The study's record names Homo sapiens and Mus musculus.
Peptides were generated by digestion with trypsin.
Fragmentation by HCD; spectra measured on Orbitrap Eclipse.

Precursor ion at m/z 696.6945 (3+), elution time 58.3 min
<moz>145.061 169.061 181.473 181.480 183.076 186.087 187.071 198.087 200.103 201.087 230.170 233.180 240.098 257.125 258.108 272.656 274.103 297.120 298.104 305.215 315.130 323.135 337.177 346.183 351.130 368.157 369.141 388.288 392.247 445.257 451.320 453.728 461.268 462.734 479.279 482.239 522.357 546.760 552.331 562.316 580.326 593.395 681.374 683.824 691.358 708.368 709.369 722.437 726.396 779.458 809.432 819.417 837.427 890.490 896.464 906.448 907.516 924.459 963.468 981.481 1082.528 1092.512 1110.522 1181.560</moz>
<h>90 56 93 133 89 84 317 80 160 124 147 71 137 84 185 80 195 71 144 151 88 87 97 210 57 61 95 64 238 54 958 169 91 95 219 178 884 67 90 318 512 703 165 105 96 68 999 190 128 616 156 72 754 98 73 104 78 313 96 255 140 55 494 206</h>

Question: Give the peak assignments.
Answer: 145.061 (internal-SG), 169.061 (internal-GE-H2O), 183.076 (internal-EA-H2O), 186.087 (internal-QG), 187.071 (internal-GE), 200.103 (internal-AQ), 201.087 (internal-EA), 240.098 (internal-EQ-H2O), 257.125 (internal-AQG), 258.108 (internal-EQ), 274.103 (internal-SGE), 297.120 (internal-QGE-H2O), 305.215 (tag ion), 315.130 (internal-QGE), 392.247 (b1), 445.257 (y6-H2O^2), 451.320 (y1), 461.268 (b2-H2O), 479.279 (b2), 522.357 (y2), 552.331 (a3), 562.316 (b3-H2O), 580.326 (b3), 593.395 (y3), 681.374 (a4), 691.358 (b4-H2O), 709.369 (b4), 722.437 (y4), 779.458 (y5), 809.432 (a5), 819.417 (b5-H2O), 837.427 (b5), 890.490 (y6-NH3), 896.464 (a6), 906.448 (b6-H2O), 907.516 (y6), 924.459 (b6), 963.468 (b7-H2O), 981.481 (b7), 1082.528 (a8), 1092.512 (b8-H2O), 1110.522 (b8), 1181.560 (b9)

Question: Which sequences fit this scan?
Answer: (tmtpro)-SSTEQSGEAQGEAAK(tmtpro)
ID confidence: 99%